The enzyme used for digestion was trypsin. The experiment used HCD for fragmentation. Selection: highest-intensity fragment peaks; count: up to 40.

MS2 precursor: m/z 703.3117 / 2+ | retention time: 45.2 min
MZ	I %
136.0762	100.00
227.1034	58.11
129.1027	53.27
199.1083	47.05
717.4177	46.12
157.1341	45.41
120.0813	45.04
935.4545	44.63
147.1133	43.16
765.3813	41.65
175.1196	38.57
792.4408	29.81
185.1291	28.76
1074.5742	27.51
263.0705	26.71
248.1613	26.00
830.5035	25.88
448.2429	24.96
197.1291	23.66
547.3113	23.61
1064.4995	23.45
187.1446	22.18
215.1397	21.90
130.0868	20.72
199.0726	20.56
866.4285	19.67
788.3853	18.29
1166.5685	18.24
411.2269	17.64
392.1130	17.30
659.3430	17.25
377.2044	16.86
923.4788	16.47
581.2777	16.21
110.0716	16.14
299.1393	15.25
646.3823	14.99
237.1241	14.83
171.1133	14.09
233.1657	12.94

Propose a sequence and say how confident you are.
- EDPEFETFYTK (99%)

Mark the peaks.
120.0813: imm F | 129.1027: y(1)-H2O+ | 130.0868: y(1)-NH3+ | 136.0762: imm Y | 147.1133: y(1)+ | 248.1613: y(2)+ | 411.2269: y(3)+ | 581.2777: y(9)++ | 659.3430: y(5)+ | 788.3853: y(6)+ | 935.4545: y(7)+ | 1064.4995: y(8)+